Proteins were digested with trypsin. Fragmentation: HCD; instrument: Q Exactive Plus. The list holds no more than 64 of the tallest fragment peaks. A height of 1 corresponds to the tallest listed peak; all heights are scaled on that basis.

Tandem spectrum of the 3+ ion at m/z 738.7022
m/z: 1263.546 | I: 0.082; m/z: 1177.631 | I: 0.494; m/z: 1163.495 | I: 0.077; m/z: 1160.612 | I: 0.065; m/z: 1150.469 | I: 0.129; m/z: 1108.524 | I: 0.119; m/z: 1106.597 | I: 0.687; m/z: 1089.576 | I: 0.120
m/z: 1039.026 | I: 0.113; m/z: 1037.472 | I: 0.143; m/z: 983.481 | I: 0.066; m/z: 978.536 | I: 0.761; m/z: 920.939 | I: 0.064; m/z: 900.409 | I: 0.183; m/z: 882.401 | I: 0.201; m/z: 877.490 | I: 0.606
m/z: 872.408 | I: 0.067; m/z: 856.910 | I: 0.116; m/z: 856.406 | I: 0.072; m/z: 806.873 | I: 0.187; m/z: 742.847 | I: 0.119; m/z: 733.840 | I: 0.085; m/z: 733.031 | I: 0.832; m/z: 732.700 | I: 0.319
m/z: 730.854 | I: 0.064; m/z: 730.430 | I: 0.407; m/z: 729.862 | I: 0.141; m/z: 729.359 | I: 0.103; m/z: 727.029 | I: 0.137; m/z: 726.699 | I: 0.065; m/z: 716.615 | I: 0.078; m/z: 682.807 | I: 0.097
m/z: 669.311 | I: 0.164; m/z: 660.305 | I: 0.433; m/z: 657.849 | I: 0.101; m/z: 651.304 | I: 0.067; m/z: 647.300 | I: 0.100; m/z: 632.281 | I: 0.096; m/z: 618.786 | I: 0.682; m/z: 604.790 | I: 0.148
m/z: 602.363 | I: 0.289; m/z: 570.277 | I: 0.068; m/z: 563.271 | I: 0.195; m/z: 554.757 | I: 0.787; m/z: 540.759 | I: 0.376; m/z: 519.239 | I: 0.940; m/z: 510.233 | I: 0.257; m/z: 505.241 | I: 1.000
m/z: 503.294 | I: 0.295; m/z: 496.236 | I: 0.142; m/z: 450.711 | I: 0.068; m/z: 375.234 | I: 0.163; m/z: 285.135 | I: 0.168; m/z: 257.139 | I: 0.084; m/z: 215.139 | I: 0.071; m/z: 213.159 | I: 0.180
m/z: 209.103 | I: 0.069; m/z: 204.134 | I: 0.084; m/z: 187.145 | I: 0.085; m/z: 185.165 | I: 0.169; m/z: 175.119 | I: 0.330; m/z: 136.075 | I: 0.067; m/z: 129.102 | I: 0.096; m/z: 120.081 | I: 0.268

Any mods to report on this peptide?
No, none to report.

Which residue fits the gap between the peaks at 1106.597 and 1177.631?
The gap equals 71.034 and corresponds to alanine (A), which has a residue mass of 71.037.

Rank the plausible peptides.
1. HFREWGSHAQTFQVQSIR [0.99]

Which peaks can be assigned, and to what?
{"imm(F)": 120.081, "y1+": 175.119, "HA internal": 209.103, "a2+": 257.139, "b2+": 285.135, "y3+": 375.234, "b7++": 450.711, "y4+": 503.294, "QTFQ internal": 505.241, "b8-H2O++": 510.233, "b8++": 519.239, "b9++": 554.757, "b4+": 570.277, "y5+": 602.363, "b10++": 618.786, "y11++": 657.849, "b11-H2O++": 660.305, "b11++": 669.311, "precursor-H2O+++": 732.700, "precursor-NH3+++": 733.031, "b12-H2O++": 733.840, "b12++": 742.847, "b13++": 806.873, "b14++": 856.406, "b14++ M+1": 856.910, "y7+": 877.490, "b7-H2O+": 882.401, "b7+": 900.409, "y8+": 978.536, "b8+": 1037.472, "y17++": 1039.026, "y9-NH3+": 1089.576, "y9+": 1106.597, "y10-NH3+": 1160.612, "y10+": 1177.631}

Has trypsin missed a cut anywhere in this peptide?
1 missed: after R3.

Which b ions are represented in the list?
b2, b4, b7, b8, b9, b10, b11, b12, b13 and b14.